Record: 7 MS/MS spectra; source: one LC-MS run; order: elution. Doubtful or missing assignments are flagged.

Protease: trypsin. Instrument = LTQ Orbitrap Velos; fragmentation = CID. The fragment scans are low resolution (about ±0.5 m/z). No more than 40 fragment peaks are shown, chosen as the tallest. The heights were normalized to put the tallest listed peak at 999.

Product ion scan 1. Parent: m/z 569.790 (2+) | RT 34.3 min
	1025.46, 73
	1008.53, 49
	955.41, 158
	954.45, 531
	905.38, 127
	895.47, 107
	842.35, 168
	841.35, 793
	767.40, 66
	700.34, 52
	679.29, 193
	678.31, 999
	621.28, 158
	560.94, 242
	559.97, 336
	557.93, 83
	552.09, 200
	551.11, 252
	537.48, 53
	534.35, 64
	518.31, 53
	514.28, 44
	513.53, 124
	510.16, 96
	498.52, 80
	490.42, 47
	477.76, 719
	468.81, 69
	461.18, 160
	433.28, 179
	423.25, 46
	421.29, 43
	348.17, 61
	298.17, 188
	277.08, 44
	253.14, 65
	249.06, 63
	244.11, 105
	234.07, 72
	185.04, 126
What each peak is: 185.04 b2, 234.07 y2, 298.17 b3, 348.17 y3, 421.29 y8++, 433.28 a4, 461.18 b4, 468.81 y9-H2O++, 477.76 y9++, 513.53 y10++, 518.31 b5, 534.35 y5, 621.28 y6, 678.31 y7, 679.29 y7 M+1, 841.35 y8, 842.35 y8 M+1, 905.38 b9, 954.45 y9, 955.41 y9 M+1, 1008.53 y10-NH3, 1025.46 y10
Proposed peptides:
1. IALYGSN(+0.98)ANSK | 0.60
2. IALYGSNAN(+0.98)SK | 0.35
Too few site-determining ions to place the modification firmly.

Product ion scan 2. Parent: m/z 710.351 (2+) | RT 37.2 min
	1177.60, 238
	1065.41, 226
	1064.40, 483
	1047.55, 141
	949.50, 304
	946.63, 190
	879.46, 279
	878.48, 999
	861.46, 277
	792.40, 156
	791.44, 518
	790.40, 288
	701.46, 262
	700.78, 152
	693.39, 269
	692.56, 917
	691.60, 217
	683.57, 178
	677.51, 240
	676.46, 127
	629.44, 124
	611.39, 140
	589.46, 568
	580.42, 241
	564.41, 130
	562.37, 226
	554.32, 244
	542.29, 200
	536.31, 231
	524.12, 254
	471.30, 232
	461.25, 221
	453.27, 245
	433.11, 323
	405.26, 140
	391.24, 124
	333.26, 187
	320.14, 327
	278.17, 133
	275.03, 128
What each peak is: 333.26 y3, 453.27 b4-H2O, 461.25 y5, 471.30 b4, 542.29 b5, 562.37 y6, 589.46 y12++, 611.39 b6-H2O, 629.44 b6, 677.51 y7, 701.46 precursor-H2O++, 791.44 y8, 792.40 y8 M+1, 861.46 y9-NH3, 878.48 y9, 879.46 y9 M+1, 949.50 y10, 1047.55 y11-NH3, 1064.40 y11, 1065.41 y11 M+1, 1177.60 y12
Proposed peptides:
1. EIIDASNN(+0.98)TGASVK | 0.50
2. EIIDASN(+0.98)NTGASVK | 0.45
Too few site-determining ions to place the modification firmly.

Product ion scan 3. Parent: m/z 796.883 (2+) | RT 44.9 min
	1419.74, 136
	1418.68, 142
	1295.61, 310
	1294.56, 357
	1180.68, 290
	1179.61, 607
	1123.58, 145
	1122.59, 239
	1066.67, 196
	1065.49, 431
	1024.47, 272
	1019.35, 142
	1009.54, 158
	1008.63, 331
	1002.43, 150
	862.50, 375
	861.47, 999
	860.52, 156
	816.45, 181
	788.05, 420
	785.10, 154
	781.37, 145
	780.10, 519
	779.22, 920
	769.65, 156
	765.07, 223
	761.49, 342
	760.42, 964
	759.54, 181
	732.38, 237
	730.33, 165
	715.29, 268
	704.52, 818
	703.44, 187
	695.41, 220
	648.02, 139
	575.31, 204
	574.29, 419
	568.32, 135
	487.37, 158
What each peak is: 487.37 y4, 568.32 b7-NH3, 574.29 y5, 575.31 y5 M+1, 648.02 y13++, 695.41 y14-H2O++, 703.44 y6, 704.52 y14++, 715.29 b8-NH3, 732.38 b8, 760.42 y7, 761.49 y7 M+1, 788.05 precursor-H2O++, 816.45 b9-NH3, 861.47 y8, 862.50 y8 M+1, 1002.43 b11-NH3, 1008.63 y9, 1009.54 y9 M+1, 1019.35 b11, 1065.49 y10, 1066.67 y10 M+1, 1122.59 y11, 1123.58 y11 M+1, 1179.61 y12, 1180.68 y12 M+1, 1294.56 y13, 1295.61 y13 M+1, 1418.68 b15, 1419.74 b15 M+1
Proposed peptides:
1. ANLDGGGFTGQ(+0.98)SQALR | 0.98
Molecular formula: C66H105N21O25; Calculated monoisotopic mass: 1591.7590 Da; Cleavages seen: 12 of 15

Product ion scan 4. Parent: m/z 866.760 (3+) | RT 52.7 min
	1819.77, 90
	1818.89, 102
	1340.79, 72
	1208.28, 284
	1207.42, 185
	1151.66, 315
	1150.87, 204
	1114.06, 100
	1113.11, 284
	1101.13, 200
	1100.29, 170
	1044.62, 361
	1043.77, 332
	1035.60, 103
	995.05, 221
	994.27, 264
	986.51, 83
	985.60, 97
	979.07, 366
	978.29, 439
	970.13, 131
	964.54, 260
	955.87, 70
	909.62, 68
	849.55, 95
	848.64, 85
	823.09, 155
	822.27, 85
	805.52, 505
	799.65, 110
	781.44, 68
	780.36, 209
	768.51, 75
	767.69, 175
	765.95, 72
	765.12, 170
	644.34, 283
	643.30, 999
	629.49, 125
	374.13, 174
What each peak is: 374.13 y3, 643.30 y6, 644.34 y6 M+1, 765.12 y13++, 767.69 y20+++, 780.36 y7, 781.44 y7 M+1, 805.52 y21+++, 823.09 y14++, 978.29 b17++, 985.60 y17-H2O++, 994.27 y17++, 1043.77 y18++, 1100.29 y19++, 1113.11 b20++, 1150.87 y20++, 1207.42 y21++, 1340.79 b12, 1818.89 b16, 1819.77 b16 M+1
Proposed peptides:
1. AILTLVNNDDRDSYN(+0.98)LHPGDAQR | 0.40
2. AILTLVN(+0.98)NDDRDSYNLHPGDAQR | 0.25
3. AILTLVNN(+0.98)DDRDSYNLHPGDAQR | 0.20
Too few site-determining ions to place the modification firmly.

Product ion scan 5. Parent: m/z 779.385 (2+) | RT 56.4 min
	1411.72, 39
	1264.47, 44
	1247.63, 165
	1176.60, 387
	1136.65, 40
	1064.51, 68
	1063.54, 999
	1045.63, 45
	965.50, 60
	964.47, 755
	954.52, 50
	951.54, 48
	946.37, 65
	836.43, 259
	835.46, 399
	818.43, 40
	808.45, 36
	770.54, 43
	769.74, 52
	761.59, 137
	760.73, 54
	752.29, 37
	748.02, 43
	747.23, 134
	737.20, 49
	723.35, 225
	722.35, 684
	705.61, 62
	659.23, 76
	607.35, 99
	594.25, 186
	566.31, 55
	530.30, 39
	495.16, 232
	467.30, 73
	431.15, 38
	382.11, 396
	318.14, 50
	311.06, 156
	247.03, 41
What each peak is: 311.06 b2, 382.11 b3, 467.30 a4, 495.16 b4, 566.31 a5, 594.25 b5, 607.35 y5, 722.35 y6, 723.35 b6, 808.45 a7, 835.46 y7, 836.43 b7, 946.37 y8-H2O, 951.54 b8, 964.47 y8, 965.50 y8 M+1, 1045.63 y9-H2O, 1063.54 y9, 1064.51 y9 M+1, 1136.65 b10, 1176.60 y10, 1247.63 y11, 1264.47 b11, 1411.72 b12
Proposed peptides:
1. M(+15.99)YAIVEIN(+0.98)GQQFK | 0.99
Molecular formula: C70H108N16O22S; Calculated monoisotopic mass: 1556.7545 Da; Cleavages seen: 10 of 12

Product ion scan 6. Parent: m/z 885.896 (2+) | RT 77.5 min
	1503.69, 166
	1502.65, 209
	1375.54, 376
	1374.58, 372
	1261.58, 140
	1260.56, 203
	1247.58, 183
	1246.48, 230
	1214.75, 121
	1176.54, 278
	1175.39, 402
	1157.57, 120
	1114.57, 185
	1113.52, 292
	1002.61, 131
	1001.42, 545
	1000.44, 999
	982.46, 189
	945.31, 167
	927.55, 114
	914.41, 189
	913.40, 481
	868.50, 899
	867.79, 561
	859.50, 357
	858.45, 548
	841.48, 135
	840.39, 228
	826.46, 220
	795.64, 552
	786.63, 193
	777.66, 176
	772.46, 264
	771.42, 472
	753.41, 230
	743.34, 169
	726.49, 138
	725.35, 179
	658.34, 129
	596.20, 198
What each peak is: 596.20 y5, 658.34 b5, 725.35 y6, 743.34 a6, 753.41 b6-H2O, 771.42 b6, 772.46 b6 M+1, 826.46 y7, 840.39 b7-H2O, 841.48 b7-H2O M+1, 858.45 b7, 859.50 b7 M+1, 913.40 y8, 914.41 y8 M+1, 945.31 b8, 982.46 y9-H2O, 1000.44 y9, 1001.42 y9 M+1, 1113.52 y10, 1114.57 y10 M+1, 1157.57 b10-H2O, 1175.39 b10, 1176.54 b10 M+1, 1246.48 b11, 1247.58 b11 M+1, 1260.56 y11, 1261.58 y11 M+1, 1374.58 b12, 1375.54 b12 M+1, 1502.65 b13, 1503.69 b13 M+1
Proposed peptides:
1. FESFFLSSTEAQQSY | 0.99
Molecular formula: C81H111N17O28; Calculated monoisotopic mass: 1769.7784 Da; Cleavages seen: 10 of 14

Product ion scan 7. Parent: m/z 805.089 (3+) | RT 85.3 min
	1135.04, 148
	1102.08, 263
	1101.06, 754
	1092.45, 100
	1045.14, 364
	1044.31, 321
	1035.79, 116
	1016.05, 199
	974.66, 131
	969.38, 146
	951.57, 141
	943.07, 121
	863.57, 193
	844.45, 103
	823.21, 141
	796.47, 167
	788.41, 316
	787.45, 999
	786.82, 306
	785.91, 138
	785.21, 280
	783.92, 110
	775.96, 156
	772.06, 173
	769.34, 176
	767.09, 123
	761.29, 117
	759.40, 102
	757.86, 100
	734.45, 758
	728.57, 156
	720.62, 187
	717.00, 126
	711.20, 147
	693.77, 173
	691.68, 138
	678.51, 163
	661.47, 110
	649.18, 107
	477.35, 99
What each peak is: 693.77 y12++, 734.45 y19+++, 757.86 y13++, 787.45 y7, 788.41 y7 M+1, 844.45 y8, 863.57 b15++, 951.57 y16++, 969.38 b17++, 1016.05 y17++, 1044.31 y18++, 1101.06 y19++
Proposed peptides:
1. VLLGEEEEQRQ(+0.98)QEGVIVELSK | 0.30
2. VLLGEEEEQRQQ(+0.98)EGVIVELSK | 0.30
3. VLLGEEEEQ(+0.98)RQQEGVIVELSK | 0.30
Too few site-determining ions to place the modification firmly.